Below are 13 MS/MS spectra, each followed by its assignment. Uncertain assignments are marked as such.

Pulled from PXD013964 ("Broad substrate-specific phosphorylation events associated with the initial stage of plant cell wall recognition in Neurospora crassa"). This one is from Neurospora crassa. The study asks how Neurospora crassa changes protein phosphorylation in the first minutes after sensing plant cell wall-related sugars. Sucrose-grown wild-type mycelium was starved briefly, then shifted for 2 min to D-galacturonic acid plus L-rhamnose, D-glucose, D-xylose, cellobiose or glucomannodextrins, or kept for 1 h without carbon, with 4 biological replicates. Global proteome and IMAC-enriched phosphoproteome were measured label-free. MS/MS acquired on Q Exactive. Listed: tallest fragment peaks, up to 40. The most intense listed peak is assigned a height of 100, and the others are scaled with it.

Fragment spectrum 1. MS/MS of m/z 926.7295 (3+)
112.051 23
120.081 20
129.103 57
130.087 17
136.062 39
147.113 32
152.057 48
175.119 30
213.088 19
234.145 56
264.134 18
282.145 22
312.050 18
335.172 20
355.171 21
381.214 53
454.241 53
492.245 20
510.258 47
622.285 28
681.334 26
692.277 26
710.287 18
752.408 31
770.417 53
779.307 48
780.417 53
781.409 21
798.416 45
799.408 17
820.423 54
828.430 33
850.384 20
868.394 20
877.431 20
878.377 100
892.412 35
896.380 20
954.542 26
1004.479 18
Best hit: unknown

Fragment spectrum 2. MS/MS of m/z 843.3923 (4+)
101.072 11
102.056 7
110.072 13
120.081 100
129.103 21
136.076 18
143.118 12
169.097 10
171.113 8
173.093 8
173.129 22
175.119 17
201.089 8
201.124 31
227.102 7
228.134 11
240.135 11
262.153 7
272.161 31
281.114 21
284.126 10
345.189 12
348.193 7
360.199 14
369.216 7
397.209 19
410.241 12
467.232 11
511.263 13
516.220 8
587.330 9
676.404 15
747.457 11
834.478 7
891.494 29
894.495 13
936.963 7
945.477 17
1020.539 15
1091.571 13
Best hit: no peptide assigned

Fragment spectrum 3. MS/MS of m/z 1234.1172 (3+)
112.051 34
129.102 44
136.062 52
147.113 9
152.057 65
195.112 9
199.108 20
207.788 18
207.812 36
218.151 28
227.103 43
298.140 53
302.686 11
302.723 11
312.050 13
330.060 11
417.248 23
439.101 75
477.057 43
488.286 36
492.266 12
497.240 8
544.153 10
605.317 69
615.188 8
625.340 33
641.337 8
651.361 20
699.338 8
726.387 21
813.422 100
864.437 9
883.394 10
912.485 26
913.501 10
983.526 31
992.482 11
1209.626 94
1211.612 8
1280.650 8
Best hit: no reliable match

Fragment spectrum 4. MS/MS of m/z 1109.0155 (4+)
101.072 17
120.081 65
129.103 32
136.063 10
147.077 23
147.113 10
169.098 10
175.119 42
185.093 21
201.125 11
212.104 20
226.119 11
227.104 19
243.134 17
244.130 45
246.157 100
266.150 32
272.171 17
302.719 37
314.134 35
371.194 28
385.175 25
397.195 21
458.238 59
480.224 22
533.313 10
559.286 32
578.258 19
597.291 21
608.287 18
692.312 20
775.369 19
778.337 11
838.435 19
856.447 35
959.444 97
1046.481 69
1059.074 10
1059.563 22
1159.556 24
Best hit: unknown

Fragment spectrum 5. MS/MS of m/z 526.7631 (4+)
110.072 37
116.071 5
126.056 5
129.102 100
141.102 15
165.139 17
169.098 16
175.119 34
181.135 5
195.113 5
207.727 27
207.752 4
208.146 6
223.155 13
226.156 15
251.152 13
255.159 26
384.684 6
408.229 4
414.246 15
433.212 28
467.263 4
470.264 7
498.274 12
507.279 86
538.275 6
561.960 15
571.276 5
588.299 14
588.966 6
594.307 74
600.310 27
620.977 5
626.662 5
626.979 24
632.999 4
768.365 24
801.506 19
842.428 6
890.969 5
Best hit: not identified

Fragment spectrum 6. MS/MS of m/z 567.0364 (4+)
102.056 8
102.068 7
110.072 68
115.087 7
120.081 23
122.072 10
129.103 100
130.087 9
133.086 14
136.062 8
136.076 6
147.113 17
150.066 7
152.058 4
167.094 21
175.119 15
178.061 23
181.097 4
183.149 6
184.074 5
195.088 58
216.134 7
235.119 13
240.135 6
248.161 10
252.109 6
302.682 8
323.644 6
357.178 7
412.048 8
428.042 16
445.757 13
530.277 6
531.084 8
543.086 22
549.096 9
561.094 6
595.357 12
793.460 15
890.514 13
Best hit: no peptide assigned

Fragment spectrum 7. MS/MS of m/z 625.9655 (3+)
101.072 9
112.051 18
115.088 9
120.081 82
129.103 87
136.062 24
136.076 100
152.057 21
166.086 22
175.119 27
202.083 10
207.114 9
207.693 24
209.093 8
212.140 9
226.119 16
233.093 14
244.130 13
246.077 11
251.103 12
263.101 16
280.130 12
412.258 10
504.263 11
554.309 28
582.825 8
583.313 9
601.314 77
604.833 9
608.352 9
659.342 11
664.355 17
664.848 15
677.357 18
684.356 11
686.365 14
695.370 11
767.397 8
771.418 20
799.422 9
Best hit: YDKYGRPLTT(ph)PPMTR - very likely or YDKYGRPLT(ph)TPPMTR - long shot
Too few site-determining ions to place the modification firmly.
Peak assignments under the best match:
imm(Y): 136.076
y5+: 601.314
y1+: 175.119
b12-H3PO4++: 686.365
y4-NH3++: 244.130
a2+: 251.103
y4+: 504.263
y6-H3PO4+: 684.356
y5-H2O+: 583.313
y13++: 799.422
y11-H3PO4++: 604.833

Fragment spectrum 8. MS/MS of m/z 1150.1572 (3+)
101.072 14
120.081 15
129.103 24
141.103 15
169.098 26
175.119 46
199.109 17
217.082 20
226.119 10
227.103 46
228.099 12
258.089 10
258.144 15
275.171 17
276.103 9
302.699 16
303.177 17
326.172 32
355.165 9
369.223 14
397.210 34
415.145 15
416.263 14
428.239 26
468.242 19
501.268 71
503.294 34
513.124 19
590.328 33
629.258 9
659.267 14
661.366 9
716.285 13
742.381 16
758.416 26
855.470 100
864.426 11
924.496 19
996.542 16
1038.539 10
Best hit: none found

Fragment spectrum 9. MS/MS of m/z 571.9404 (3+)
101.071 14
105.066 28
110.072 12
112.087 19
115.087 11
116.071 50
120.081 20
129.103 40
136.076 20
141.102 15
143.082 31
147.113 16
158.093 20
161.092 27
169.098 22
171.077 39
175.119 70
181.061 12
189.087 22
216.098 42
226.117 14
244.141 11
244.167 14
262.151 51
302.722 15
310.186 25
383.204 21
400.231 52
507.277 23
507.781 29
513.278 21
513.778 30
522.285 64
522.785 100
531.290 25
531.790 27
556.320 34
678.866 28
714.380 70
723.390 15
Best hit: none found

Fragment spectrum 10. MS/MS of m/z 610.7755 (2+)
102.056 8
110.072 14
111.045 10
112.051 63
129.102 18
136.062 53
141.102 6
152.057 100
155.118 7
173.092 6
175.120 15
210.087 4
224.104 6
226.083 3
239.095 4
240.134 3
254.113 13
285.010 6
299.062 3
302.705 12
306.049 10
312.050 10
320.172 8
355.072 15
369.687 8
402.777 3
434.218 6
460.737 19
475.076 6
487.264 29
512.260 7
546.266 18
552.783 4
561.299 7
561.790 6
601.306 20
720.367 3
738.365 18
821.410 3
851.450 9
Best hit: TTS(ph)IHNPQSR - likely or T(ph)TSIHNPQSR - long shot or TT(ph)SIHNPQSR - long shot
Too few site-determining ions to place the modification firmly.
Peak assignments under the best match:
y4+: 487.264
y5+: 601.306
y8-H3PO4++: 460.737
y6+: 738.365
y1+: 175.120
imm(H): 110.072
y7+: 851.450
y6++: 369.687
precursor-H3PO4++: 561.790

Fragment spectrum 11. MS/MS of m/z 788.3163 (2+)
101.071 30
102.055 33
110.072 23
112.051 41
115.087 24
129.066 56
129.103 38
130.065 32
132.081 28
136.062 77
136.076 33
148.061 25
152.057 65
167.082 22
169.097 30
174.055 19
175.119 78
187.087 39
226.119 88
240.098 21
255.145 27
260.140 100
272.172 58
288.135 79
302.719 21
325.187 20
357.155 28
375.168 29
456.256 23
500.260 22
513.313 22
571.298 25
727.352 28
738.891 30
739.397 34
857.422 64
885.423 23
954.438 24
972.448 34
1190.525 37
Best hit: TWSMSSAS(ph)SAGGNPR - toss-up or TWSMSSASS(ph)AGGNPR - long shot or TWSMSS(ph)ASSAGGNPR - long shot
Too few site-determining ions to place the modification firmly.
Peak assignments under the best match:
a2+: 260.140
b2+: 288.135
y1+: 175.119
y2+: 272.172
y13-H3PO4+: 1190.525
y11-H3PO4+: 972.448
b3+: 375.168
y8-H3PO4+: 727.352
b3-H2O+: 357.155
y2-NH3+: 255.145
y6+: 571.298
y10-H3PO4+: 885.423
y5+: 500.260

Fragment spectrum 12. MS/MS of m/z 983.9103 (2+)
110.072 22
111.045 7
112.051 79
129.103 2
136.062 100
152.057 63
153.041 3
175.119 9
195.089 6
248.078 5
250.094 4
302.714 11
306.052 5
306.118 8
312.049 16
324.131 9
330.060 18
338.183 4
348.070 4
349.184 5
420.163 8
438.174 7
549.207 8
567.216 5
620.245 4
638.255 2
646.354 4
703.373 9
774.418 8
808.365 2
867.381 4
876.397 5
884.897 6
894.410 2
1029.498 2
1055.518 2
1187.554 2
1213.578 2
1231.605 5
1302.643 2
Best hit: EGHNEAGTTS(ph)EAGPSLSSR - toss-up or EGHNEAGTT(ph)SEAGPSLSSR - long shot or EGHNEAGT(ph)TSEAGPSLSSR - long shot
Too few site-determining ions to place the modification firmly.
Peak assignments under the best match:
imm(H): 110.072
y7+: 703.373
y1+: 175.119
b3+: 324.131
b3-H2O+: 306.118
b4-H2O+: 420.163
b5-H2O+: 549.207
y8+: 774.418
b4+: 438.174
y3+: 349.184
b5+: 567.216
y13-H3PO4+: 1231.605
y6+: 646.354
b6-H2O+: 620.245
b6+: 638.255
y14-H3PO4+: 1302.643

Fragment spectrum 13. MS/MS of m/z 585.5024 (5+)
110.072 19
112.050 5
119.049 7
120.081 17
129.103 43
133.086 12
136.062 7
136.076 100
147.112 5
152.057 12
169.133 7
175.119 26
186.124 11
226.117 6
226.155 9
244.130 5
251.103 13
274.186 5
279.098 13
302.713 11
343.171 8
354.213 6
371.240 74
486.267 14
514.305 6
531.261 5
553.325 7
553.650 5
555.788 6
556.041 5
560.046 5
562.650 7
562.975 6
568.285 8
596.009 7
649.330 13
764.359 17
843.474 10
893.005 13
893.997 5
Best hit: unknown